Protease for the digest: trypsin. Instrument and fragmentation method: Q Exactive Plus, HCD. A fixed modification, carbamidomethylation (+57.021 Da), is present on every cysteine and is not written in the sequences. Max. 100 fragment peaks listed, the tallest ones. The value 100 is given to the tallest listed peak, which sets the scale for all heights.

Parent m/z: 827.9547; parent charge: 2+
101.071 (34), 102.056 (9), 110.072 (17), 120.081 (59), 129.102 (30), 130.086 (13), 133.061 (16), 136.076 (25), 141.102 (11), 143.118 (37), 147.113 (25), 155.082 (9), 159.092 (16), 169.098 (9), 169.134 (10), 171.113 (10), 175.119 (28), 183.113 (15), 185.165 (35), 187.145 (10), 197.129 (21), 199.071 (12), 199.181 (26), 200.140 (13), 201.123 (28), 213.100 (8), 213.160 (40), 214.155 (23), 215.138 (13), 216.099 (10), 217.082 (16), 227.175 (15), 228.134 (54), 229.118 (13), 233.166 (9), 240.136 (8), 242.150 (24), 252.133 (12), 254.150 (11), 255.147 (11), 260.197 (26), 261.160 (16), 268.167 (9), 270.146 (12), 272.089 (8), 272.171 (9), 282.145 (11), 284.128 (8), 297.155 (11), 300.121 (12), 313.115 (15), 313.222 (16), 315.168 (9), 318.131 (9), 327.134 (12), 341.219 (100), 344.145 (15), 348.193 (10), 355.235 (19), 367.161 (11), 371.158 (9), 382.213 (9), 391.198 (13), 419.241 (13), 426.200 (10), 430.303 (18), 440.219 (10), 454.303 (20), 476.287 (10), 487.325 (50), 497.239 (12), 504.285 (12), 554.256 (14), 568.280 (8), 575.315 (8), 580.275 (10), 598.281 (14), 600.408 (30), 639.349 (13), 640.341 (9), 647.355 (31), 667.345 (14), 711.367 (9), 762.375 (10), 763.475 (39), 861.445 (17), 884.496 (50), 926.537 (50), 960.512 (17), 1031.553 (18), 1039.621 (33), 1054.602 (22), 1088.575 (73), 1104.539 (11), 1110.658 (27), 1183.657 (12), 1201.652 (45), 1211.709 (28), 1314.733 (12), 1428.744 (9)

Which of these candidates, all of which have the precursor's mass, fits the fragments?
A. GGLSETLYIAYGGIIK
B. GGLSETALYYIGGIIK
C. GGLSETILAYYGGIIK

B, GGLSETALYYIGGIIK. Matched fragment ions of the b and y series: 8 for A, 12 for B and 9 for C.

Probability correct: 0.99
Matched peaks: y1 147.113, y2 260.197, y4 430.303, y5 487.325, y6 600.408, y7 763.475, y8 926.537, y9 1039.621, y10 1110.658, y11 1211.709, b3 228.134, b4 315.168, y1-H2O 129.102, y1-NH3 130.086, b4-H2O 297.155, b5-H2O 426.200, b7-H2O 598.281, b8-H2O 711.367, a3 200.140, int SET-H2O 300.121, int SET 318.131, int IGGI 341.219, int ALY 348.193, int YIGG 391.198, int LYY 440.219, int YYIG 497.239, immonium E 102.056, immonium Y 136.076